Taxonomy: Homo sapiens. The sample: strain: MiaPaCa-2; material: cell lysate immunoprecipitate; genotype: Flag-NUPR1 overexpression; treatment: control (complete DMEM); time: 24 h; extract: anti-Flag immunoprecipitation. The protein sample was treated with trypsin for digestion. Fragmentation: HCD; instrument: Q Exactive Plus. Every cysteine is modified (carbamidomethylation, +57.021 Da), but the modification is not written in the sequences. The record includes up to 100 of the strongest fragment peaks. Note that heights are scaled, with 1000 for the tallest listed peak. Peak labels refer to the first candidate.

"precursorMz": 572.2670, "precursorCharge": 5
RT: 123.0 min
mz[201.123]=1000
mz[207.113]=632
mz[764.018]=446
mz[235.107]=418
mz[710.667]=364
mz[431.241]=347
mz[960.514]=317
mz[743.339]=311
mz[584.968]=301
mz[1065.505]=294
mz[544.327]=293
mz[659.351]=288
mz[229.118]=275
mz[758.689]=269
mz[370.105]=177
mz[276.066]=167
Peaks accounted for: 201.123: int SL | 207.113: a2 | 229.118: int DL | 235.107: b2 | 276.066: int CD | 431.241: y3 | 544.327: y4 | 584.968: y14³⁺ | 659.351: y5 | 710.667: y17³⁺ | 764.018: y18³⁺ | 960.514: y8 | 1065.505: y17²⁺
What it could be:
- FSLGYCDFDLRPCHETTVDIFHK 0.90
Mass error: -0.5 ppm
Share of listed intensity explained: 87%
Bond coverage: 8 of 22
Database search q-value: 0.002
From protein: MIT domain-containing protein 1 (MITD1, Q8WV92)
Protein positions: 221-243
Protein's organism: Homo sapiens
Stretches of unproven order: F1-S2, L3-Y5, D7-D9, L10-E15, T16-V18, F21-K23